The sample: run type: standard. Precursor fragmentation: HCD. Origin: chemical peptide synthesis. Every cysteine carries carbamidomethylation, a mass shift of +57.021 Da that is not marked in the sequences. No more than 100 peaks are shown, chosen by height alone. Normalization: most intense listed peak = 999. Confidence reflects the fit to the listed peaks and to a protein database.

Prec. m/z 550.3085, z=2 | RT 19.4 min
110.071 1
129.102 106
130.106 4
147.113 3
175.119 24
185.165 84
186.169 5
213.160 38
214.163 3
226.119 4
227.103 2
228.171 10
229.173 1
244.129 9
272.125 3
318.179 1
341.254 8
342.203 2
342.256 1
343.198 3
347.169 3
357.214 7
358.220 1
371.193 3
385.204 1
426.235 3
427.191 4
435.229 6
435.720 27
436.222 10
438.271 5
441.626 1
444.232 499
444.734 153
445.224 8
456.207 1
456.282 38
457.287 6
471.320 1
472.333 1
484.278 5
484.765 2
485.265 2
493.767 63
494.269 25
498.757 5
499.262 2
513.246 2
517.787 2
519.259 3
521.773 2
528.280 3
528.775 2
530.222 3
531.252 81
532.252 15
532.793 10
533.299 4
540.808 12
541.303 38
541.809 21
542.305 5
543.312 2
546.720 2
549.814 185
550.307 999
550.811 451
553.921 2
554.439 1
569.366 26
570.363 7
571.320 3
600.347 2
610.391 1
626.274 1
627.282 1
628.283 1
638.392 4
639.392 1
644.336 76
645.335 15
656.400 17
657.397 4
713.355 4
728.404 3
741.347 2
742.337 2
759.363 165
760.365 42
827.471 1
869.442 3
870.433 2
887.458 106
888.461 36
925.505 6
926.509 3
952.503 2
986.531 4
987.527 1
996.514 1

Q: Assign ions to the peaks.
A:
y1 +R: 175.119
y3 +GD: 347.169
y5 +SP: 531.252
y6 +L: 644.336
y7 +D: 759.363
y8 +K: 887.458
y8++: 444.232
y9 +V: 986.531
y9++: 493.767
b2 +LV: 213.160
b3 +K: 341.254
b4 +D: 456.282
b5 +L: 569.366
b6 +S: 656.400
b9 +PGD: 925.505
y4-NH3: 427.191
y5-H2O: 513.246
y7-H2O: 741.347
y7-NH3: 742.337
y8-H2O: 869.442
y8-NH3: 870.433
y8-H2O++: 435.229
y8-NH3++: 435.720
y9-H2O++: 484.765
b4-H2O: 438.271
b6-H2O: 638.392
a2: 185.165
precursor-H2O++: 541.303
precursor++: 550.307
VK internal: 228.171
KD internal: 244.129
VKD internal: 343.198
KDL internal: 357.214
a2 M+1: 186.169
b2 M+1: 214.163
VK internal M+1: 229.173
b3 M+1: 342.256
KDL internal M+1: 358.220
y8-NH3++ M+1: 436.222
y8++ M+1: 444.734
b4 M+1: 457.287
y9-H2O++ M+1: 485.265
y9++ M+1: 494.269
y5 M+1: 532.252
precursor-H2O++ M+1: 541.809
precursor++ M+1: 550.811
b6-H2O M+1: 639.392
y6 M+1: 645.335
y7 M+1: 760.365
y8 M+1: 888.461
b9 M+1: 926.509
y9 M+1: 987.527

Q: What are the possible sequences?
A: LVKDLSPGDR
Match confidence: 0.99
Also possible: none

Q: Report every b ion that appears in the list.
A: b2, b3, b4, b5, b6 and b9.

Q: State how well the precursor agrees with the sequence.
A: Calc. m/z 550.3089, error -0.8 ppm.

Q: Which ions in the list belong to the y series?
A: y1, y3, y5, y6, y7, y8 and y9.